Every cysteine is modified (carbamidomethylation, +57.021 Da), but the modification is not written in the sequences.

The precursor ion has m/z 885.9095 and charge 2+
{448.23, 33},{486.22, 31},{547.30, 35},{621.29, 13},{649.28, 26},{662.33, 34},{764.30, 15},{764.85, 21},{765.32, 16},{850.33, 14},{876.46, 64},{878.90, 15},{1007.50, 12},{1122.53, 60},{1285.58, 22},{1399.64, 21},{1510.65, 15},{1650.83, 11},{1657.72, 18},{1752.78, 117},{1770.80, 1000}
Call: LEENYDMK[hydroxyisobutyryl]DVLCR
Probability correct: 0.90
Mods: hydroxyisobutyrylation on K8
Chemical formula: C74H119N19O27S2
Monoisotopic mass: 1769.7964 Da
Explained intensity: 89%
Bond coverage: 10 of 12
Organism: Mus musculus
Neutral mass: 1769.804 Da
Stretches of unproven order: L11-R13
Peak identities: precursor 1770.80, y6 876.46, y8 1122.53, y4 547.30, y5 662.33, y3 448.23, b4 486.22, b5 649.28, y9 1285.58, y10 1399.64, y11 2+ 764.85, y12 1657.72, b6 764.30, y11-H2O 1510.65, a5 621.29, y7 1007.50

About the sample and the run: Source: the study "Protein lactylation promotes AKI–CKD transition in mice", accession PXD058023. This sample is of Mus musculus origin. Proteolytic enzyme: trypsin. Data acquired on timsTOF Pro. Fragment peaks have been charge-reduced to 1+ wherever their charge could be determined.